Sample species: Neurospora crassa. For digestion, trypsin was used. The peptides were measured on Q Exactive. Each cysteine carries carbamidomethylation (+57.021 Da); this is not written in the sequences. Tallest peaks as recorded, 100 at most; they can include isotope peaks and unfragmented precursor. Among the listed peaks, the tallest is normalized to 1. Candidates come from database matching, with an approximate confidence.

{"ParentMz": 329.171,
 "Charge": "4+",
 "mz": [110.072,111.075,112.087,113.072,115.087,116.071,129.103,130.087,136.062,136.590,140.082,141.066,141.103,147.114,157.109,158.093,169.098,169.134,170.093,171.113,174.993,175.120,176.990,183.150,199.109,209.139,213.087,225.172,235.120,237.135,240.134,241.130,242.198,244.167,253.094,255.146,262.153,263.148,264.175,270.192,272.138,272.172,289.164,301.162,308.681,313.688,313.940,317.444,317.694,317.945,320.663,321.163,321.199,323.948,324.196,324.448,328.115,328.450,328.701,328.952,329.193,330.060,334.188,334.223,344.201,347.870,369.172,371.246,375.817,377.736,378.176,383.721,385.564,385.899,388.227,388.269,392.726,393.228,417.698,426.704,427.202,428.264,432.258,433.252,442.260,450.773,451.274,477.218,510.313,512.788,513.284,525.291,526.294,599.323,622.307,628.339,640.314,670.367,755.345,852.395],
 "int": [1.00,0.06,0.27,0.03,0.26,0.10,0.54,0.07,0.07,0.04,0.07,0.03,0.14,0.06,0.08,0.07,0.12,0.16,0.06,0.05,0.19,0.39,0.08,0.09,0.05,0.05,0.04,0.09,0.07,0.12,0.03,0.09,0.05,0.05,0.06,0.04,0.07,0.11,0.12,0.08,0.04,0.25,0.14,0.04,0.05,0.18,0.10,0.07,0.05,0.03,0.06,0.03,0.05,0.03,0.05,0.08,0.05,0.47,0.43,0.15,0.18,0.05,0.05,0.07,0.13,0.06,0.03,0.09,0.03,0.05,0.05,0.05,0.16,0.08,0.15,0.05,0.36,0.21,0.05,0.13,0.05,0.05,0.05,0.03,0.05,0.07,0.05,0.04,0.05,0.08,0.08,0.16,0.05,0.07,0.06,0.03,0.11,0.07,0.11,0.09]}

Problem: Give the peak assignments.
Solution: 110.072 (immonium H) | 111.075 (immonium H iso1) | 112.087 (immonium R-NH3) | 157.109 (y1-H2O) | 158.093 (y1-NH3) | 175.120 (y1) | 263.148 (y4^2) | 272.138 (y2-NH3) | 289.164 (y2) | 320.663 (y5^2) | 321.163 (y5^2 iso1) | 328.115 (internal PN[+0.9840]D) | 334.188 (internal PVH) | 369.172 (y6-H2O^2) | 378.176 (y6^2) | 388.227 (y3) | 417.698 (y7-H2O^2) | 426.704 (y7^2) | 427.202 (y7^2 iso1) | 525.291 (y4) | 526.294 (y4 iso1) | 622.307 (y5-H2O) | 640.314 (y5) | 755.345 (y6) | 852.395 (y7)

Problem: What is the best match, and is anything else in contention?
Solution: KPVHPN[+0.9840]DHVNR 0.99

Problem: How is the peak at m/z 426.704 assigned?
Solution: mz=426.704; ion=y7^2; description=the last 7 residues (PNDHVNR), charge 2+

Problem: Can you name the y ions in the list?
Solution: y1, y2, y3, y4, y5, y6 and y7.

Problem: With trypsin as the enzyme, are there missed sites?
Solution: None were missed.